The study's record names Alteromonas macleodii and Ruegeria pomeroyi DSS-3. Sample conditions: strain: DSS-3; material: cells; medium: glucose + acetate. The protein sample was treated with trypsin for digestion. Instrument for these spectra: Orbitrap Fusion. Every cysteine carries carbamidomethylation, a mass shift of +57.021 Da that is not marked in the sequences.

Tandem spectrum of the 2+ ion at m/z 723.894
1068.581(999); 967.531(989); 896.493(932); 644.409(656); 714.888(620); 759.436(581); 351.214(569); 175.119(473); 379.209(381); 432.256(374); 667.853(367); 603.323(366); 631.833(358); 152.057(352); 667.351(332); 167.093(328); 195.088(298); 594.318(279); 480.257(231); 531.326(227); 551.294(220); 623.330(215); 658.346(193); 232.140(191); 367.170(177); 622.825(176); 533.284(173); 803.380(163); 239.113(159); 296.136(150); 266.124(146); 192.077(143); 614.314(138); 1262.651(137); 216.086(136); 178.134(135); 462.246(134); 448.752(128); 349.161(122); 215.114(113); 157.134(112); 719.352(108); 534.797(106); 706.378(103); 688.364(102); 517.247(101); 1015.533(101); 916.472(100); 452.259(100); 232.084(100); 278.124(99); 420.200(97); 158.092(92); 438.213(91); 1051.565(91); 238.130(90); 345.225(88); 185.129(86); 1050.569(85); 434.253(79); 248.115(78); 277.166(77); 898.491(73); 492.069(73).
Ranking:
* IAGHTAHDLVSLGR (99%)
Elemental formula: C62H103N21O19 | Explained intensity: 85% | Bonds covered: 13 of 13 | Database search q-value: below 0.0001 | Source protein: Adenylate/guanylate cyclase (SPO0688, Q5LVL2) | Location: 382-395 | Species: Ruegeria pomeroyi | Measured neutral mass: 1445.773 Da | Order taken from the database: none
Fragment matches:
1068.581(999) = y10; 967.531(989) = y9; 896.493(932) = y8; 644.409(656) = y6; 714.888(620) = prec-H2O++; 759.436(581) = y7; 351.214(569) = a4; 175.119(473) = y1; 379.209(381) = b4; 432.256(374) = y4; 667.853(367) = y13++ M+1; 603.323(366) = y11++; 631.833(358) = y12++; 152.057(352) = unassigned; 667.351(332) = y13++; 167.093(328) = int. GH-CO; 195.088(298) = int. GH; 594.318(279) = y11-H2O++; 480.257(231) = b5; 531.326(227) = y5; 551.294(220) = b6; 623.330(215) = y12-H2O++ M+1; 658.346(193) = y13-H2O++; 232.140(191) = y2; 367.170(177) = int. AGHT; 622.825(176) = y12-H2O++; 533.284(173) = b6-H2O; 803.380(163) = b8; 239.113(159) = int. HT; 296.136(150) = int. GHT; 266.124(146) = int. AGH; 192.077(143) = unassigned; 614.314(138) = unassigned; 1262.651(137) = y12; 216.086(136) = unassigned; 178.134(135) = unassigned; 462.246(134) = b5-H2O; 448.752(128) = y8++; 349.161(122) = unassigned; 215.114(113) = y2-NH3; 157.134(112) = a2; 719.352(108) = unassigned; 534.797(106) = y10++; 706.378(103) = unassigned; 688.364(102) = unassigned; 517.247(101) = unassigned; 1015.533(101) = b10; 916.472(100) = b9; 452.259(100) = a5; 232.084(100) = unassigned; 278.124(99) = int. GHT-H2O; 420.200(97) = unassigned; 158.092(92) = y1-NH3; 438.213(91) = unassigned; 1051.565(91) = y10-H2O M+1; 238.130(90) = unassigned; 345.225(88) = y3; 185.129(86) = b2; 1050.569(85) = y10-H2O; 434.253(79) = unassigned; 248.115(78) = unassigned; 277.166(77) = unassigned; 898.491(73) = unassigned; 492.069(73) = unassigned.